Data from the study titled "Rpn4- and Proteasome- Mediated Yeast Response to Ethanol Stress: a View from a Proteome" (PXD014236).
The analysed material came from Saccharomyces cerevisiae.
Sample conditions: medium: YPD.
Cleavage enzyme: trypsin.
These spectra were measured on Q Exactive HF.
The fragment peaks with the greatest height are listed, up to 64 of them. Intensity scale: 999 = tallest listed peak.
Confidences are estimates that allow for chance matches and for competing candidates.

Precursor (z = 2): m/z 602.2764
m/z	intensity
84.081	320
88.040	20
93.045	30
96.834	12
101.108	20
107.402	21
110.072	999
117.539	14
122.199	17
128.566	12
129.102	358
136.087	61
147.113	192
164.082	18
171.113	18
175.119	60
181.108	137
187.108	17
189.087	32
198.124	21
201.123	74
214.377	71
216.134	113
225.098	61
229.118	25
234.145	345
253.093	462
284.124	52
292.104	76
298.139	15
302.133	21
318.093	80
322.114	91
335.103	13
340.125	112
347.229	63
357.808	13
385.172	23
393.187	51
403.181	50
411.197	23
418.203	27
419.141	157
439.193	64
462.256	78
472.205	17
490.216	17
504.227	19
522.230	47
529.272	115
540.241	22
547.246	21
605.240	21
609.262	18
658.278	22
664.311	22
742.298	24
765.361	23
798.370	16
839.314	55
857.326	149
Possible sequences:
1. HDSVTSDDISK - 99%
Modifications: none | Formula: C48H78N14O22 | Monoisotopic mass: 1202.5415 Da | Precursor mass error: -2.7 ppm | Share of listed intensity explained: 81% | Bonds covered: 8 of 10 | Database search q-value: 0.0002 | From protein: Heat shock protein 78, mitochondrial (HSP78, P33416) | Protein positions: 464-474 | Species: Saccharomyces cerevisiae | Termini: one end was not made by the enzyme | Stretches of unproven order: H1-D2, S6-D7
Peak labels:
84.081	320	K-NH3 immonium
88.040	20	D immonium
93.045	30	unknown
96.834	12	unknown
101.108	20	K immonium
107.402	21	unknown
110.072	999	H immonium
117.539	14	unknown
122.199	17	unknown
128.566	12	unknown
129.102	358	y1-H2O
136.087	61	unknown
147.113	192	y1
164.082	18	unknown
171.113	18	unknown
175.119	60	unknown
181.108	137	unknown
187.108	17	int SV
189.087	32	int TS
198.124	21	unknown
201.123	74	int VT
214.377	71	unknown
216.134	113	y2-H2O
225.098	61	a2
229.118	25	int DI
234.145	345	y2
253.093	462	b2
284.124	52	int DSV-H2O
292.104	76	unknown
298.139	15	unknown
302.133	21	int DSV
318.093	80	int SDD
322.114	91	b3-H2O
335.103	13	unknown
340.125	112	b3
347.229	63	y3
357.808	13	unknown
385.172	23	unknown
393.187	51	unknown
403.181	50	int DSVT
411.197	23	a4
418.203	27	unknown
419.141	157	int TSDD
439.193	64	b4
462.256	78	y4
472.205	17	unknown
490.216	17	unknown
504.227	19	unknown
522.230	47	b5-H2O
529.272	115	unknown
540.241	22	b5
547.246	21	unknown
605.240	21	unknown
609.262	18	b6-H2O
658.278	22	unknown
664.311	22	y6
742.298	24	b7
765.361	23	y7
798.370	16	unknown
839.314	55	b8-H2O
857.326	149	b8